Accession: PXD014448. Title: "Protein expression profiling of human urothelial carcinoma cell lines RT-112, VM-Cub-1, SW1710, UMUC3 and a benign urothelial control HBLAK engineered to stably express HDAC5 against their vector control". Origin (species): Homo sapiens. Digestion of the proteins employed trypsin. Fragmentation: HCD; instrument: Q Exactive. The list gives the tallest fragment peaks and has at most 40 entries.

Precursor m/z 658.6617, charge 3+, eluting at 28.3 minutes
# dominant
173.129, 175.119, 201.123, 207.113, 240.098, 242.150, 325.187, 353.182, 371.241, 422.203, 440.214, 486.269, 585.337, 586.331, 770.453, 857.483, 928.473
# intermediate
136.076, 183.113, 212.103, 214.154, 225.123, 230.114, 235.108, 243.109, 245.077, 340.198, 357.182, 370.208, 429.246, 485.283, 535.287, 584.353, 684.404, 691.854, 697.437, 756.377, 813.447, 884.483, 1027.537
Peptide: SFEVEEVETPNSTPPRR (confidence 0.90)
Modifications: none
Formula: C84H132N24O31
Theoretical neutral mass: 1972.9490 Da
Bonds covered: 4 of 16
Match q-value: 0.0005
Organism: Homo sapiens
Observed mass: 1972.963 Da
Fragment ions: y1+ +R at 175.119, y12++ at 691.854, y13++ +E at 756.377, b2+ +SF at 235.108, a2+ at 207.113